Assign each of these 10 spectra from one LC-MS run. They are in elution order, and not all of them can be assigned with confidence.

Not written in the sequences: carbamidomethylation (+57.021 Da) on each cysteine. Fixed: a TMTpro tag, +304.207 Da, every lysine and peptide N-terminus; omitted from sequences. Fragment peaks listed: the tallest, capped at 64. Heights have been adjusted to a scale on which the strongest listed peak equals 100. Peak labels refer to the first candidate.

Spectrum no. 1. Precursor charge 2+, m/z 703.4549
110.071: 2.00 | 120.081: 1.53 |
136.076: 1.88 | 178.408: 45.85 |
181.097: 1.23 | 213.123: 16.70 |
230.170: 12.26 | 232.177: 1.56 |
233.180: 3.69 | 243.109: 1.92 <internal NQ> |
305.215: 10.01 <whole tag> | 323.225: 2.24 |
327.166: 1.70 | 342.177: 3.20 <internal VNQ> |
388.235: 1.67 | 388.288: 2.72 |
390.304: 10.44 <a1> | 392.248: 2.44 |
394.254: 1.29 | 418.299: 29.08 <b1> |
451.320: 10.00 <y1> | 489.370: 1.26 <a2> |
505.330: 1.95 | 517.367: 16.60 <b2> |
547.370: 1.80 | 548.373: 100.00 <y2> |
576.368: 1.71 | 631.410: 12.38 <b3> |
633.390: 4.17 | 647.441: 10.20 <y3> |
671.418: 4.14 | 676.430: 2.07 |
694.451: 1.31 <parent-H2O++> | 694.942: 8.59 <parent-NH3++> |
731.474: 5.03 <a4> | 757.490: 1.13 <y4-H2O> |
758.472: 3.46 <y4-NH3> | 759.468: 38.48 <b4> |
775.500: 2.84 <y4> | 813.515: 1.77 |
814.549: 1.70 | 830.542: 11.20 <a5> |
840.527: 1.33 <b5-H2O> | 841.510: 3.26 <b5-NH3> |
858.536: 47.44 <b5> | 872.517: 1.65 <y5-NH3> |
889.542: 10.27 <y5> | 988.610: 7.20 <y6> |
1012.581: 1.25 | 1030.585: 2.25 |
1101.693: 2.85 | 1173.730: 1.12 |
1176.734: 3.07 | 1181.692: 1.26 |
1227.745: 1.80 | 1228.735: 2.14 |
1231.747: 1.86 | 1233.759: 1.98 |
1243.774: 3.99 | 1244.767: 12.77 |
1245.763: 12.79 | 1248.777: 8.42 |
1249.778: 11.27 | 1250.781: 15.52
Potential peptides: {"LVNQVPK": 0.99}
Elemental formula: C52[13C]14H114N12[15N]4O16; Specificity: one end was not made by the enzyme; Order taken from the database: none

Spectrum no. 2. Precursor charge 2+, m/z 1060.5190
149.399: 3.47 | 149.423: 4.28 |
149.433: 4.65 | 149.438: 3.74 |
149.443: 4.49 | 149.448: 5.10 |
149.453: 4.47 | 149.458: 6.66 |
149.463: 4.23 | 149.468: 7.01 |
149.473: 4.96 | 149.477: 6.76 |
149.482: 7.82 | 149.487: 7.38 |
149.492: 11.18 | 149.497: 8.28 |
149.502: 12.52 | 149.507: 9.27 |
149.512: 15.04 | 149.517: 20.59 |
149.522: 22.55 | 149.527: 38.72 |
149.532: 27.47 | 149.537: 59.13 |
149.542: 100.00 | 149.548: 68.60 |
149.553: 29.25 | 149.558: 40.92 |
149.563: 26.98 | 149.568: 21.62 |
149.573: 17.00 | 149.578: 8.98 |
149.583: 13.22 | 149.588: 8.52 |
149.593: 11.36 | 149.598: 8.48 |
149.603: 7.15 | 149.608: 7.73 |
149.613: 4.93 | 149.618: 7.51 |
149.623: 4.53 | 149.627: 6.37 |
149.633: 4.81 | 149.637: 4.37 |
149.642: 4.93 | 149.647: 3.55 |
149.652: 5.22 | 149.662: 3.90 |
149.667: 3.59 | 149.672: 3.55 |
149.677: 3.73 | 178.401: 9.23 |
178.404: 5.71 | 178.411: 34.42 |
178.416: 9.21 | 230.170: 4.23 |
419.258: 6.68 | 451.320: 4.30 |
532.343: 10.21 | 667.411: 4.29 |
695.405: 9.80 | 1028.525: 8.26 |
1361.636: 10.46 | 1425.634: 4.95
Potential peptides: unassigned

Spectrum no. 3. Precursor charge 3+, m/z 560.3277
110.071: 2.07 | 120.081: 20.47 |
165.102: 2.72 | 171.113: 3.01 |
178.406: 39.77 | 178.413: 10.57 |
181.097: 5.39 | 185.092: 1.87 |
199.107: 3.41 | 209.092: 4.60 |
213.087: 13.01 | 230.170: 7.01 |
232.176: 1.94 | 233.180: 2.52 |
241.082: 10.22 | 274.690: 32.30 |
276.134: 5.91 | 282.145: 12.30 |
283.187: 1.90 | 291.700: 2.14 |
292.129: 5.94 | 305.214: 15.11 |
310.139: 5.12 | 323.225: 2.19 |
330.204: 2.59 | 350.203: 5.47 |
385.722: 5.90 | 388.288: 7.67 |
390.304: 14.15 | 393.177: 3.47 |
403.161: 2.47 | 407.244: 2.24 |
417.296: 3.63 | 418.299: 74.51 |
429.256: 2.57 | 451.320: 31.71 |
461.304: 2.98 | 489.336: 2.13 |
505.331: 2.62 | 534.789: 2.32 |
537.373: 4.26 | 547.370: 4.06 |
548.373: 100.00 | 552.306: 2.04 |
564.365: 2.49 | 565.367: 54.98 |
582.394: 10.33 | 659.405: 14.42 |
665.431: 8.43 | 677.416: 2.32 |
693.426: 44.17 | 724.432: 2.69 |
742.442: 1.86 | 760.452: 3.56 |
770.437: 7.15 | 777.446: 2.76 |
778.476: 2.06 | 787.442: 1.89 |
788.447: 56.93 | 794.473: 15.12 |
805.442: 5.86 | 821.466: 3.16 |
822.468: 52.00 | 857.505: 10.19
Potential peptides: no confident match

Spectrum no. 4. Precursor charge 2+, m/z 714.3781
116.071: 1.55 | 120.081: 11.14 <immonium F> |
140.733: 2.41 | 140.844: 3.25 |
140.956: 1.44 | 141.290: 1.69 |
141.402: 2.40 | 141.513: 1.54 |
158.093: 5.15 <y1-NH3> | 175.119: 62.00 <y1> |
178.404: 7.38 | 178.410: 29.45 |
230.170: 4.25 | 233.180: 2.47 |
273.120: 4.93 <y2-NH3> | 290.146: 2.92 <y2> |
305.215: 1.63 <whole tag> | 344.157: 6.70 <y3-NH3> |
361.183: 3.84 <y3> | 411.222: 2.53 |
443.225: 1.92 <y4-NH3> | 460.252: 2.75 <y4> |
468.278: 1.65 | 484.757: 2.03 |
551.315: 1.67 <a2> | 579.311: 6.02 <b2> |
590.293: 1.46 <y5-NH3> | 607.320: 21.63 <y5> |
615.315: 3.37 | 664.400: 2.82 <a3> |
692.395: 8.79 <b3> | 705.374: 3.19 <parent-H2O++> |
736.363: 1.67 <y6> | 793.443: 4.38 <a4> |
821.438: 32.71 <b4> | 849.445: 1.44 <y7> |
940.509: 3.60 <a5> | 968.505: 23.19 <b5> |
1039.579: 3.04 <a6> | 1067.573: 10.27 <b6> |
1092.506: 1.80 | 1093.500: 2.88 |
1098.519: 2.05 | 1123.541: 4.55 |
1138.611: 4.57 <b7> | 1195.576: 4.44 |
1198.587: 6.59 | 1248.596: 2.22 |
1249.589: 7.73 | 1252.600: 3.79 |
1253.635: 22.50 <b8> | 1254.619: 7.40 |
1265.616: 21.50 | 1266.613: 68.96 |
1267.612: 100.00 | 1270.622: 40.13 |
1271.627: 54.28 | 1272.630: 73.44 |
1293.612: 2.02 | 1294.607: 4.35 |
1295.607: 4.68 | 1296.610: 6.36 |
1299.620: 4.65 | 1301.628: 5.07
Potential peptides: {"Q(-17.03)YIEFVADR": 0.70}

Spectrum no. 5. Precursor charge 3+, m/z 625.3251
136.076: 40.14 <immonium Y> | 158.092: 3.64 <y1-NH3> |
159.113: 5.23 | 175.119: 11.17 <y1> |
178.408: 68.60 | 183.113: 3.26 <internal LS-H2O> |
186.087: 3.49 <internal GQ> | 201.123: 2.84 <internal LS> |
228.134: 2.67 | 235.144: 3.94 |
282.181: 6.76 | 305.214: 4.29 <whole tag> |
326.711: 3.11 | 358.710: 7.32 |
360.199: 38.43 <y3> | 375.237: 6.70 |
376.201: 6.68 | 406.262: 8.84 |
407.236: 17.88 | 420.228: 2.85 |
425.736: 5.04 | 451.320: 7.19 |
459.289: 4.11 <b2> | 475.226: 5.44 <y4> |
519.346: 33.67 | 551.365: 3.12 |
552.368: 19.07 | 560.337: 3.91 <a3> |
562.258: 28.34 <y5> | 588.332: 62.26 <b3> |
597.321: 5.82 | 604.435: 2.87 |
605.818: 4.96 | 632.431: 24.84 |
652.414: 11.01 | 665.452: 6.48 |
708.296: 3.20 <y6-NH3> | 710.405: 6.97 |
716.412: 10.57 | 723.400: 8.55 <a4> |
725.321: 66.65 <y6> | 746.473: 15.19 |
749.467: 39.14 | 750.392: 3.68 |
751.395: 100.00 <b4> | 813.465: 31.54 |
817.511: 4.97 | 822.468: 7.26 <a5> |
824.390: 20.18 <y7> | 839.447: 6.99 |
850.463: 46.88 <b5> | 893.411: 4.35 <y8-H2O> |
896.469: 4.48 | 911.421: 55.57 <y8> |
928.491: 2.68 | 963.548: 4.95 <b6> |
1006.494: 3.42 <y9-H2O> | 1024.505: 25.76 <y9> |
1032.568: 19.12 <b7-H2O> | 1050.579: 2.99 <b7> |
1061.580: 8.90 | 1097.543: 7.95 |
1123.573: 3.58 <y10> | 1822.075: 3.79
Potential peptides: {"PGEYVLSVYSDGQR": 0.99}
Elemental formula: C77[13C]7H129N19[15N]2O27; Order taken from the database: P1-G2, G12-Q13

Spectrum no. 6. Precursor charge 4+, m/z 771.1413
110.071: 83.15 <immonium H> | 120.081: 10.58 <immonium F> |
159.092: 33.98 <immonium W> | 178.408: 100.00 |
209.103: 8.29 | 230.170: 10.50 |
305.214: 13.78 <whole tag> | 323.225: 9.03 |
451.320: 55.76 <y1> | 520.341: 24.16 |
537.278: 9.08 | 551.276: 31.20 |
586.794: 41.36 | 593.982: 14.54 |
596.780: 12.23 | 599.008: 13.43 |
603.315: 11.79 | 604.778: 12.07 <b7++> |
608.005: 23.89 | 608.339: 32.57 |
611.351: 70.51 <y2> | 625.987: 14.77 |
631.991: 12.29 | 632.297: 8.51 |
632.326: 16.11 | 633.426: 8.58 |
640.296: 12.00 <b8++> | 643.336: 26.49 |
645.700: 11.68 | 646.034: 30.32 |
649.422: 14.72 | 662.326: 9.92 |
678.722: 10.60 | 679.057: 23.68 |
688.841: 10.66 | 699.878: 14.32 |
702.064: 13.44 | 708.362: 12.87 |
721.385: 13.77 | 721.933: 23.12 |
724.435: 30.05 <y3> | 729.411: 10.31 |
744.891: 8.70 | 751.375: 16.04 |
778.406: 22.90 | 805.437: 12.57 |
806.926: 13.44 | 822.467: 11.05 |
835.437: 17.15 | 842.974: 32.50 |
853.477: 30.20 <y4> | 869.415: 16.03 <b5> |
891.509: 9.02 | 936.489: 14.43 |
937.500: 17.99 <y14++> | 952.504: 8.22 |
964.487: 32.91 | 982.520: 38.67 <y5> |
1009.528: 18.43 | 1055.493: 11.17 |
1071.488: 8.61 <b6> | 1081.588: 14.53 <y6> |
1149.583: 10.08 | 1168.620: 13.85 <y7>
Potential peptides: {"CEAFGW(+15.99)HAIIVDGHSVEELCK": 0.50, "CEAFGWHAIIVDGH(+15.99)SVEELCK": 0.05}
Localization is not certain.

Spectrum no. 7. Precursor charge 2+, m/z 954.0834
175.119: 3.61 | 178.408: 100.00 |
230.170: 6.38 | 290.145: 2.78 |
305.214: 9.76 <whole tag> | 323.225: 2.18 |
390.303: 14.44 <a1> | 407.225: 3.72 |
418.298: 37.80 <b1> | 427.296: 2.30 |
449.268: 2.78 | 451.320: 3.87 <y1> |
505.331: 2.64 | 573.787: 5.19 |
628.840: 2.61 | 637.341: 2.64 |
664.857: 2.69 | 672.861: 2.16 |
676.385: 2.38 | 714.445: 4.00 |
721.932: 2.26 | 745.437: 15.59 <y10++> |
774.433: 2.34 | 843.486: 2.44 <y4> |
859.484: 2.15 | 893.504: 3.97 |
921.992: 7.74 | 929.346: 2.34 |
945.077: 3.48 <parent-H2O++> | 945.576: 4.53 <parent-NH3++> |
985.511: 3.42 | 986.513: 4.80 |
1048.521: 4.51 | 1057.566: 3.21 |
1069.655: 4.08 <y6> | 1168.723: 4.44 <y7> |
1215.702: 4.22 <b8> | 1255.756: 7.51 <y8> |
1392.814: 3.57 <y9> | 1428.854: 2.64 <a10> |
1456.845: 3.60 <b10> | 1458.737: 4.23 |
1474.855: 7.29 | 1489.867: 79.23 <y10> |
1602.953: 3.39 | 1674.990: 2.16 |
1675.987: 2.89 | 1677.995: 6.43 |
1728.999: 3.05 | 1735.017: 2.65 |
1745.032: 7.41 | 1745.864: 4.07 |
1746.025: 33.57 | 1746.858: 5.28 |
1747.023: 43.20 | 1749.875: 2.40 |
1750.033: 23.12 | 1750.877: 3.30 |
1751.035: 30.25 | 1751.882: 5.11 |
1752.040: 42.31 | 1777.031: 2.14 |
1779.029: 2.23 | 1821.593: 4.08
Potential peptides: {"LPHSVLLEIQK with a sodium ion in place of a proton (+21.982 Da); the site is not settled": 0.90}

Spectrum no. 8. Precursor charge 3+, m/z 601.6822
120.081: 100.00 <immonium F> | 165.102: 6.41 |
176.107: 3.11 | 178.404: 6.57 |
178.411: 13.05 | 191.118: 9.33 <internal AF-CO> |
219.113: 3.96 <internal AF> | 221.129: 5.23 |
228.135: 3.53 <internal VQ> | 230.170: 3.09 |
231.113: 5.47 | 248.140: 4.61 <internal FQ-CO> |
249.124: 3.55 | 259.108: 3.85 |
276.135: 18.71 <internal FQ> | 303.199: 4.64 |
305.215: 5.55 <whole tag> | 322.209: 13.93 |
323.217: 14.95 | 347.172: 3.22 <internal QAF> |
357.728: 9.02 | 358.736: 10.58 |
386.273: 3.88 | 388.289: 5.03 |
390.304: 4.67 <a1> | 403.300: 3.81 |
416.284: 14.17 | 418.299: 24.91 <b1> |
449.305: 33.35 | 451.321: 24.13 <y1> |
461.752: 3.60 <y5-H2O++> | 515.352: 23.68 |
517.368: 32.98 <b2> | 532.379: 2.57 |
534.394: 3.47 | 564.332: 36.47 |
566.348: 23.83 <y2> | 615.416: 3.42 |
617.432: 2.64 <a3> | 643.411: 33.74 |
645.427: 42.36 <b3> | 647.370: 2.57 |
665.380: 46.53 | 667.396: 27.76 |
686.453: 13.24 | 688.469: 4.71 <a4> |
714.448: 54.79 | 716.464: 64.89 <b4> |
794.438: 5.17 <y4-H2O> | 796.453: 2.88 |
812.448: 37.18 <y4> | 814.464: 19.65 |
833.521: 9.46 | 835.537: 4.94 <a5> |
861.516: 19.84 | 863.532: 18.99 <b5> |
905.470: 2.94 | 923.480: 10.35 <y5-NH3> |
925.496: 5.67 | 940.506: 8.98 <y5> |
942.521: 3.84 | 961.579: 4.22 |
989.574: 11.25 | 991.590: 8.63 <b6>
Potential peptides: {"LVQAFQYT(-18.01)DK": 0.30}

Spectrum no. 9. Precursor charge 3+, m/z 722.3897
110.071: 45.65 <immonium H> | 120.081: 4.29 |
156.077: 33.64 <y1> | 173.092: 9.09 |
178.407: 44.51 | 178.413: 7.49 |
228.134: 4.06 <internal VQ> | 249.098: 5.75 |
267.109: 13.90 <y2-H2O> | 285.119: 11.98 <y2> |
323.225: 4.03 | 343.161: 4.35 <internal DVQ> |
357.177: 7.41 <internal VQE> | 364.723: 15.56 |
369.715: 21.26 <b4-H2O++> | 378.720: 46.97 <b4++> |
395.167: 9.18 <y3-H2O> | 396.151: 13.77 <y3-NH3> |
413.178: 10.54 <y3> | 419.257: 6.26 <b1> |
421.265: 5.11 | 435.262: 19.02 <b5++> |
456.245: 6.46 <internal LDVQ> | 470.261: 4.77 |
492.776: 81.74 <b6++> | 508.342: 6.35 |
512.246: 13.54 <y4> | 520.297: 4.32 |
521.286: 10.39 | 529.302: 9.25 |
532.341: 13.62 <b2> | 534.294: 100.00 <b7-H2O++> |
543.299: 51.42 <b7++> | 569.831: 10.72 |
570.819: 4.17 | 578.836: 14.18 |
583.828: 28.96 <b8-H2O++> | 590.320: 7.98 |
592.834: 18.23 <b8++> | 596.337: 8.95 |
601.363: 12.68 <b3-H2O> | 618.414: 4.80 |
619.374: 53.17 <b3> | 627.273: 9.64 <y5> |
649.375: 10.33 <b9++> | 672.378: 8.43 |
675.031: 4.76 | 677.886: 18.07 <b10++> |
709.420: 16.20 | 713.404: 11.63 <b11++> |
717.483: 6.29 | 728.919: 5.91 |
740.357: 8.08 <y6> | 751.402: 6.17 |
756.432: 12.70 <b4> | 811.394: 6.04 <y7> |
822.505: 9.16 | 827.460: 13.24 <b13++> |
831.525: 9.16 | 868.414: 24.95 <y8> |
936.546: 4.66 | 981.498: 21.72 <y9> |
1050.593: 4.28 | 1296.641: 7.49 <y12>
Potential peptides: {"NLSHLDTVLGALDVQEH": 0.99}
Elemental formula: C88[13C]7H154N24[15N]2O31; Specificity: one end was not made by the enzyme; Order taken from the database: none

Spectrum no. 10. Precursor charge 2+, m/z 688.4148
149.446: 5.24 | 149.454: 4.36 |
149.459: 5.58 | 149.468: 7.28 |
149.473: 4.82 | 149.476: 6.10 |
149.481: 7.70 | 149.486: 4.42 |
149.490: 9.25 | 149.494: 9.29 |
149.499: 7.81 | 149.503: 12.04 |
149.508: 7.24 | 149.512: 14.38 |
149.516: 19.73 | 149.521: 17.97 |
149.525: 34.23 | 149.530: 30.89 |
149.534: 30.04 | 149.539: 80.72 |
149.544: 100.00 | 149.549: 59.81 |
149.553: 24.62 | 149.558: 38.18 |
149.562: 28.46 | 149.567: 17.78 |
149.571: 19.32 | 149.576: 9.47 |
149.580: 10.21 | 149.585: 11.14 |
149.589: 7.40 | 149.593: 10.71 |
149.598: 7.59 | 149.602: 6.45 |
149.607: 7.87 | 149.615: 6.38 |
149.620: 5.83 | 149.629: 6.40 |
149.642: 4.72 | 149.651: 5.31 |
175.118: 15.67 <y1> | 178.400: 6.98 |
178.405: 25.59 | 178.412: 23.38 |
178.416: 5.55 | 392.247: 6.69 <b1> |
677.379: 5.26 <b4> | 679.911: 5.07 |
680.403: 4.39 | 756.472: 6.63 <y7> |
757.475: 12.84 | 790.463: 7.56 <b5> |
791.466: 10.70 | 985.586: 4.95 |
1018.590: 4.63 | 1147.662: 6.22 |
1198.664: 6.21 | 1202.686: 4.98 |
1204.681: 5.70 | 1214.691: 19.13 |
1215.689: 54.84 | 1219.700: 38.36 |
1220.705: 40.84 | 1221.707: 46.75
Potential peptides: {"SVEGLLNALR": 0.75}

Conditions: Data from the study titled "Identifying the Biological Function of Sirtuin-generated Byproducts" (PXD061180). organism=Homo sapiens. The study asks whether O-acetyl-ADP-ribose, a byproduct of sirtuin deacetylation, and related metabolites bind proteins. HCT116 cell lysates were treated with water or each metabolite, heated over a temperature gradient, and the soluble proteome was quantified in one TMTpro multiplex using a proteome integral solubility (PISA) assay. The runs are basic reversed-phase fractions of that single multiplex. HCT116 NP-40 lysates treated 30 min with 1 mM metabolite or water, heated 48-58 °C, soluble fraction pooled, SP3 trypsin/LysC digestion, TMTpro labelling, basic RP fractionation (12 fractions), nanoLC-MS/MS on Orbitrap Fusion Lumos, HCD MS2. Sample details: strain: HCT116; material: cell lysate; extract: soluble fraction after 48-58 °C heat gradient; multiplexed treatments: water control, O-acetyl-ADP-ribose, ADP-ribose, nicotinamide, NAD, AMP (1 mM each). The protease here was trypsin. For these measurements the instrument was Orbitrap Fusion Lumos and fragmentation was done by HCD.